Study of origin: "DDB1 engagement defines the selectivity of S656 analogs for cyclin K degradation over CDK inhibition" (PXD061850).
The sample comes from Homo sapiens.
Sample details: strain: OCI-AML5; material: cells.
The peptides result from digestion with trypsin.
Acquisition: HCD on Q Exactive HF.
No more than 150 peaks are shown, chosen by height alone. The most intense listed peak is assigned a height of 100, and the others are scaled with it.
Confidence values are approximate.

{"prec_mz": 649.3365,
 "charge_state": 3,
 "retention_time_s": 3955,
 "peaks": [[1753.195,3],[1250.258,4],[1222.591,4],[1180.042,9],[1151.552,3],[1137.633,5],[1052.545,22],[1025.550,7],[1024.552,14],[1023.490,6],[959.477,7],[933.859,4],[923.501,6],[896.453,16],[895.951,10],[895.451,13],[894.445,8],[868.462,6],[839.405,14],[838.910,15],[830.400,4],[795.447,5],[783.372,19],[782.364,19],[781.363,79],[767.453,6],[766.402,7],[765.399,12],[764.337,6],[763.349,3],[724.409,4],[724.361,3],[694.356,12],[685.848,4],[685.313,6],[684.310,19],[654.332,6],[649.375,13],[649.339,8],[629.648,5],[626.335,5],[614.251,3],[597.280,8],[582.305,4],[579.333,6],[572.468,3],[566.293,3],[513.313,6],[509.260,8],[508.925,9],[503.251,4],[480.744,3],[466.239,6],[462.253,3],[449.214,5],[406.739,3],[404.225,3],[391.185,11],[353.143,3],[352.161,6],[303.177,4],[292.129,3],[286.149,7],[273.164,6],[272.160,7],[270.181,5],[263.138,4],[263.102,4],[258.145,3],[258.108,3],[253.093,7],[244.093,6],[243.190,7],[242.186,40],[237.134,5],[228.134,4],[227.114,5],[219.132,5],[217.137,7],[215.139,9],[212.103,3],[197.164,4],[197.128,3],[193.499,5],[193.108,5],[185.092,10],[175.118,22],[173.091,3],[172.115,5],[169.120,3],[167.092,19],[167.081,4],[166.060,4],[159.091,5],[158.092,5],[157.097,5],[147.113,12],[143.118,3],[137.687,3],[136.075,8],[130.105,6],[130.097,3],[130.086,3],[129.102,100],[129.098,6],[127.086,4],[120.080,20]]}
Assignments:
- a_1, 129.102
- a_1 M+1, 130.105
- immonium Y, 136.075
- b_1, 157.097
- y_1-NH3, 158.092
- internal PS-H2O, 167.081
- y_1, 175.118
- internal PS, 185.092
- internal PN, 212.103
- a_2, 242.186
- a_2 M+1, 243.190
- internal QE, 258.108
- b_2, 270.181
- y_2-NH3, 286.149
- internal YQ, 292.129
- y_2, 303.177
- y_6++, 391.185
- y_3-NH3, 449.214
- b_8++, 462.253
- y_3, 466.239
- b_4, 513.313
- y_4, 597.280
- y_5, 684.310
- y_5 M+1, 685.313
- b_6, 724.409
- y_6-H2O, 763.349
- y_6-NH3, 764.337
- a_7, 767.453
- y_6, 781.363
- y_6 M+1, 782.364
- y_6 M+2, 783.372
- b_7, 795.447
- y_14-NH3++, 830.400
- y_14++, 838.910
- y_14++ M+1, 839.405
- y_7, 894.445
- y_15++, 895.451
- y_15++ M+1, 895.951
- y_15++ M+2, 896.453
- b_8, 923.501
- y_8, 1023.490
- a_9, 1024.552
- a_9 M+1, 1025.550
- b_9, 1052.545
- y_9, 1151.552
- y_10, 1222.591
Peptide: (cam)-VLSRPNAQELPSMYQR (85%)
Formula: C83H136N26O26S
Precursor error: +1.9 ppm
Matched intensity: 62%
Taxon: Homo sapiens